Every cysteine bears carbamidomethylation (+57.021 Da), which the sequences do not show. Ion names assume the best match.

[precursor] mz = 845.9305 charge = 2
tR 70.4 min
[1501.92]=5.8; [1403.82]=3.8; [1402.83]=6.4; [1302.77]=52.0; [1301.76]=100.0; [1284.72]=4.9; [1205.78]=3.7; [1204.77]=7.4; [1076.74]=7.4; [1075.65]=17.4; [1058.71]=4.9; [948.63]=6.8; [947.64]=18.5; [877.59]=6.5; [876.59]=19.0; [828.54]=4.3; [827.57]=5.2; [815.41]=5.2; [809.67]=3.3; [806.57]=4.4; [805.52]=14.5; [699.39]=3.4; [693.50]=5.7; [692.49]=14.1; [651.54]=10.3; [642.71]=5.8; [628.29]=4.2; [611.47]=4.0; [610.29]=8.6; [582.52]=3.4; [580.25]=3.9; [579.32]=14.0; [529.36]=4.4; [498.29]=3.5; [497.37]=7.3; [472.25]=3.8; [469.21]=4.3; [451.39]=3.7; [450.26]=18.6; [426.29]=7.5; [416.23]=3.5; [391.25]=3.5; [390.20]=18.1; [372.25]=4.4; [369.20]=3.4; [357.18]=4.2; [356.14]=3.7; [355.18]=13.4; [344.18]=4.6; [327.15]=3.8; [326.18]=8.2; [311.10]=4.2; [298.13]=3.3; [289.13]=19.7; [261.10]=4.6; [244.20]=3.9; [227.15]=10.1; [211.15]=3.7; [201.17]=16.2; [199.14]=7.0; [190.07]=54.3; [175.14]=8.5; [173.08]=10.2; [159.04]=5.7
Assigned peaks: 175.14 y_1 +R, 450.26 y_4 +GAF, 579.32 y_5 +E, 692.49 y_6 +I, 805.52 y_7 +L, 876.59 y_8 +A, 947.64 y_9 +A, 1075.65 y_10 +Q, 1204.77 y_11 +E, 1301.76 y_12 +P, 651.54 y_12++, 1402.83 y_13 +T, 1501.92 y_14 +V, 190.07 b_1 +[+42.0106]-M[+15.9949], 289.13 b_2 +V, 390.20 b_3 +T, 815.41 b_7, 1058.71 y_10-NH3, 529.36 y_10-H2O++, 1284.72 y_12-NH3, 372.25 b_3-H2O, 469.21 b_4-H2O, 261.10 a_2, 391.25 b_3 13C, 451.39 y_4 13C, 580.25 y_5 13C, 693.50 y_6 13C, 806.57 y_7 13C, 877.59 y_8 13C, 948.63 y_9 13C, 1076.74 y_10 13C, 1205.78 y_11 13C, 1302.77 y_12 13C, 1403.82 y_13 13C
Possible peptides:
#1 [+42.0106]-M[+15.9949]VTPEQAALIEGAFR: 99%
Precursor error: +4.0 ppm | Matched intensity: 73% | Neutral mass: 1689.846 Da | Residues whose order the peaks leave open: G12-F14

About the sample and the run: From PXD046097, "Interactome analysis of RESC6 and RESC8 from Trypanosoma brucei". organism=Trypanosoma brucei. Sample details: strain: procyclic form 29-13; material: mitochondrial extract; extract: streptavidin pulldown of biotinylated proteins; genotype: RESC8-TurboID, RESC14 RNAi. Protease: trypsin. Mass spectrometer Orbitrap Fusion Lumos, fragmentation HCD. Fragment masses are of low resolution, good to about 0.5 m/z.